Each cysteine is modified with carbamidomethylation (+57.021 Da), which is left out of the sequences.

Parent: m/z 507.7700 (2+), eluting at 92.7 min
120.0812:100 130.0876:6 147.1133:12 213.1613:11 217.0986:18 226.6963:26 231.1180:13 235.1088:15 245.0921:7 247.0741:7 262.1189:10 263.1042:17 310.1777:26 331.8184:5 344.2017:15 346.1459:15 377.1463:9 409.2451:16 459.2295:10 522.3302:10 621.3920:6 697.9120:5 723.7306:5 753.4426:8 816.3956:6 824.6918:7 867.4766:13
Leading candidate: FDMVIVYK, very high, 99%
Elemental formula: C49H75N9O12S
Theoretical neutral mass: 1013.5256 Da
Mass error: -0.1 ppm
Intensity explained: 75%
Organism: Homo sapiens
Precursor neutral mass: 1013.525 Da
Order not shown by the fragments: none
Fragment annotation:
120.0812 100 Imm-F
130.0876 6 y1-NH3
147.1133 12 y1
213.1613 11 internal VI
217.0986 18 n/a
226.6963 26 n/a
231.1180 13 internal MV
235.1088 15 a2
245.0921 7 b2-H2O
247.0741 7 internal DM
262.1189 10 n/a
263.1042 17 b2
310.1777 26 y2
331.8184 5 n/a
344.2017 15 internal MVI
346.1459 15 internal DMV
377.1463 9 n/a
409.2451 16 y3
459.2295 10 internal DMVI
522.3302 10 y4
621.3920 6 y5
697.9120 5 n/a
723.7306 5 n/a
753.4426 8 n/a
816.3956 6 n/a
824.6918 7 n/a
867.4766 13 y7

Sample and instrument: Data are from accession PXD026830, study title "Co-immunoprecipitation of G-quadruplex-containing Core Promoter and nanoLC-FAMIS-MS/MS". Biological source: Homo sapiens. Digested with trypsin. Which instrument and fragmentation? Orbitrap Exploris 480 and HCD.